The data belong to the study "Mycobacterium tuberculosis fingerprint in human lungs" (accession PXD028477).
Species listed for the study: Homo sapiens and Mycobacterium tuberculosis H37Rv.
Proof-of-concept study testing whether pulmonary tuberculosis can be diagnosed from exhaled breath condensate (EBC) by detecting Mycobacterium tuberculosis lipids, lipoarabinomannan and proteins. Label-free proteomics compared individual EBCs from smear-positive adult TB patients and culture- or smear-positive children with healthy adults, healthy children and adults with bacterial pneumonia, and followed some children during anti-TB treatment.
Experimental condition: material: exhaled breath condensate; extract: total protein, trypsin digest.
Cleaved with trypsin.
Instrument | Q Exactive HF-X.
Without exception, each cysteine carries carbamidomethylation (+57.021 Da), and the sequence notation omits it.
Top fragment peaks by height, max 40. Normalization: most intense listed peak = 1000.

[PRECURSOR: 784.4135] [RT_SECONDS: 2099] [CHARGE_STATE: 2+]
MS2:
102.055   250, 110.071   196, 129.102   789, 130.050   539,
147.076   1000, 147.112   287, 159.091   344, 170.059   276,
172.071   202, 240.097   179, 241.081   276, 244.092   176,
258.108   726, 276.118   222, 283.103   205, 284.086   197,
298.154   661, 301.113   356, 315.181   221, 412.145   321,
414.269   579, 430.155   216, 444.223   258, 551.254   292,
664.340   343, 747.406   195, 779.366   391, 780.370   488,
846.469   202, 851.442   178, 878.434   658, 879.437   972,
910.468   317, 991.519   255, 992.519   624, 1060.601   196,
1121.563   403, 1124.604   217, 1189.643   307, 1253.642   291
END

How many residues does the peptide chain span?
A total of 13 residues.

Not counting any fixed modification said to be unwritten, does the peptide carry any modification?
Yes. Reportable: oxidation on M9.

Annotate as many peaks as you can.
- y1, 147.11
- y4, 414.27
- y7, 747.41
- y8, 910.47
- y10, 1124.60
- y11, 1253.64
- b2, 315.18
- b3, 444.22
- y1-H2O, 129.10
- y8-CH4SO, 846.47
- y10-CH4SO, 1060.60
- y11-CH4SO, 1189.64
- b2-NH3, 298.15
- imm. E, 102.06
- imm. W, 159.09

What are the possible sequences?
WKETLYSVM[+15.9949]PGLK
Assignment confidence: very strong
Lower-ranked matches: none

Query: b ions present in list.
b2 and b3.